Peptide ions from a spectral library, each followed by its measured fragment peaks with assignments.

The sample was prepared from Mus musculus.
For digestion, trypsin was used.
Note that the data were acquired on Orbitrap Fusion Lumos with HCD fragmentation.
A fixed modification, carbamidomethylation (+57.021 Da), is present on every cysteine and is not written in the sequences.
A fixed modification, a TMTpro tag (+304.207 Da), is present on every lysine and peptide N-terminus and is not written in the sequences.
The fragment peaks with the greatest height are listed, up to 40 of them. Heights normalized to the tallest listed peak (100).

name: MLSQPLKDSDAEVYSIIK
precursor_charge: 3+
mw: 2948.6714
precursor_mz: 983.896
peaks:
- [136.08, 25, "imm. Y"]
- [178.25, 9]
- [178.26, 36]
- [185.16, 11]
- [213.16, 9]
- [230.17, 37]
- [233.13, 21]
- [233.18, 9]
- [261.12, 45]
- [305.21, 28, "cleaved tag"]
- [348.26, 11]
- [374.21, 22]
- [388.29, 15]
- [436.26, 31, "b1"]
- [445.24, 17]
- [451.32, 96, "y1"]
- [548.37, 12]
- [549.34, 14, "b2"]
- [564.40, 38, "y2"]
- [636.37, 16, "b3"]
- [638.38, 13]
- [677.49, 10, "y3"]
- [746.42, 10, "b4-H2O"]
- [761.95, 14]
- [764.43, 28, "b4"]
- [764.52, 15, "y4"]
- [775.50, 100]
- [862.48, 14, "b10++"]
- [927.58, 12, "y5"]
- [938.56, 12]
- [963.02, 21]
- [974.57, 10, "b6"]
- [995.59, 30]
- [1012.55, 12]
- [1128.60, 9]
- [1181.67, 9]
- [1182.67, 14]
- [1252.70, 12]
- [1253.70, 15]
- [1396.28, 9]
P(correct): 0.99

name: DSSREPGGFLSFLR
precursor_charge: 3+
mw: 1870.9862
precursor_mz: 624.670
peaks:
- [120.08, 20, "imm. F"]
- [175.12, 40, "y1"]
- [178.26, 18]
- [230.17, 10]
- [305.21, 10, "cleaved tag"]
- [375.71, 12, "b4++"]
- [420.24, 15, "b1"]
- [426.23, 14]
- [440.23, 11, "b5++"]
- [451.32, 7]
- [497.78, 7]
- [522.30, 7, "y4"]
- [618.89, 8]
- [619.00, 7]
- [619.31, 7, "b9++"]
- [635.39, 6, "y5"]
- [698.33, 8]
- [710.86, 9]
- [719.37, 15, "b11++"]
- [726.88, 34, "y13++"]
- [727.39, 52, "y13++ isotope"]
- [733.38, 7, "b4-NH3"]
- [792.91, 8, "b12++"]
- [793.40, 10, "b12++ isotope"]
- [849.43, 11]
- [849.94, 17]
- [856.43, 7]
- [856.93, 21]
- [857.94, 30]
- [858.44, 71]
- [858.94, 100]
- [862.42, 9, "b5-NH3"]
- [872.94, 10]
- [896.50, 9, "y8"]
- [993.55, 35, "y9"]
- [1093.54, 8]
- [1094.54, 10]
- [1095.56, 11]
- [1122.59, 7, "y10"]
- [1123.60, 8, "y10 isotope"]
P(correct): 0.99

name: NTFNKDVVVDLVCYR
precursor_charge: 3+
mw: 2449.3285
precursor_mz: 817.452
peaks:
- [110.07, 13]
- [120.08, 15, "imm. F"]
- [136.08, 15, "imm. Y"]
- [175.12, 30, "y1"]
- [178.26, 31]
- [178.27, 32]
- [230.17, 45]
- [232.18, 12]
- [305.21, 30, "cleaved tag"]
- [323.23, 19]
- [338.18, 10, "y2"]
- [388.29, 15]
- [404.28, 19]
- [419.26, 15, "b1"]
- [451.32, 45]
- [481.19, 13, "y3-NH3"]
- [498.21, 12, "y3"]
- [564.41, 15]
- [603.39, 9]
- [640.34, 19]
- [664.88, 40, "b6++"]
- [710.37, 100, "y5"]
- [714.41, 22, "b7++"]
- [763.95, 22, "b8++"]
- [781.42, 11, "b4"]
- [813.48, 10, "b9++"]
- [825.39, 21, "y6"]
- [870.99, 44, "b10++"]
- [892.49, 11, "y12++"]
- [924.46, 33, "y7"]
- [938.48, 14]
- [1023.53, 26, "y8"]
- [1073.57, 12]
- [1111.09, 14]
- [1122.60, 47, "y9"]
- [1138.61, 12, "b14++"]
- [1145.61, 37]
- [1147.12, 54]
- [1148.12, 79]
- [1237.62, 16, "y10"]
P(correct): 0.99

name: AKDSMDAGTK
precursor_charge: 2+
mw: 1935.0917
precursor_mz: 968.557
peaks:
- [143.84, 10]
- [149.00, 10]
- [173.24, 10]
- [178.25, 34]
- [178.26, 100]
- [230.17, 64]
- [238.34, 10]
- [262.15, 13]
- [267.89, 9]
- [305.21, 22, "cleaved tag"]
- [326.06, 11]
- [388.29, 14]
- [443.99, 11]
- [451.32, 35, "y1"]
- [510.64, 12]
- [552.37, 13, "y2"]
- [582.81, 13]
- [609.39, 28, "y3"]
- [680.43, 47, "y4"]
- [729.00, 13]
- [767.45, 13]
- [808.55, 16, "b2"]
- [816.95, 12]
- [858.13, 14]
- [907.52, 13]
- [923.58, 57, "b3"]
- [960.05, 15, "prec-NH3++"]
- [976.52, 13]
- [1013.52, 30, "y7"]
- [1100.55, 15]
- [1256.67, 52, "b6"]
- [1328.72, 18]
- [1486.79, 15]
- [1639.41, 12]
- [1748.01, 12]
- [1761.94, 14]
- [1776.97, 20]
- [1778.98, 28]
- [1779.98, 98]
- [1930.20, 13]
P(correct): 0.99

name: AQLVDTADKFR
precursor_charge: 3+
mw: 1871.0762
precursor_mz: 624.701
peaks:
- [101.07, 15, "imm. Q"]
- [102.06, 23]
- [120.08, 19, "imm. F"]
- [136.08, 64]
- [175.12, 24, "y1"]
- [178.26, 27]
- [230.17, 39]
- [242.15, 27]
- [305.21, 47, "cleaved tag"]
- [376.25, 20, "b1"]
- [377.75, 26, "y3++"]
- [388.29, 36]
- [442.31, 31]
- [451.32, 86]
- [504.31, 24, "b2"]
- [521.30, 65, "y6++"]
- [523.85, 39]
- [546.36, 15]
- [588.37, 26]
- [600.28, 18]
- [614.38, 17]
- [617.39, 26, "b3"]
- [652.89, 19]
- [673.81, 23]
- [709.34, 23]
- [716.47, 15, "b4"]
- [723.34, 22]
- [766.38, 17]
- [831.49, 30, "b5"]
- [856.48, 33]
- [856.98, 40]
- [857.98, 63]
- [858.49, 79]
- [858.99, 100]
- [879.46, 15]
- [1088.60, 17]
- [1156.63, 19, "y7"]
- [1255.69, 15, "y8"]
- [1559.84, 19]
- [1561.85, 27]
P(correct): 0.99

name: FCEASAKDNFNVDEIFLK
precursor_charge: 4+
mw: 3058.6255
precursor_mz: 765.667
peaks:
- [120.08, 28, "imm. F"]
- [159.09, 28]
- [178.26, 52]
- [183.15, 14]
- [211.14, 9]
- [230.17, 10]
- [233.16, 12]
- [245.08, 9, "int(DE)"]
- [310.14, 16]
- [378.22, 10]
- [388.29, 12]
- [451.32, 100, "y1"]
- [452.28, 14, "b1"]
- [564.40, 67, "y2"]
- [593.64, 17]
- [606.36, 25]
- [612.31, 9, "b2"]
- [662.90, 41]
- [664.68, 10]
- [701.89, 34, "b7++"]
- [711.47, 61, "y3"]
- [719.44, 16]
- [733.45, 9]
- [741.36, 19, "b3"]
- [759.40, 26, "b8++"]
- [767.46, 9]
- [767.97, 89]
- [812.40, 14, "b4"]
- [816.42, 26, "b9++"]
- [874.01, 24]
- [875.96, 9]
- [884.40, 9]
- [889.95, 18, "b10++"]
- [946.98, 22, "b11++"]
- [967.51, 9]
- [997.02, 9]
- [1054.02, 21, "b13++"]
- [1118.55, 39, "b14++"]
- [1211.71, 10]
- [1217.50, 17]
P(correct): 0.99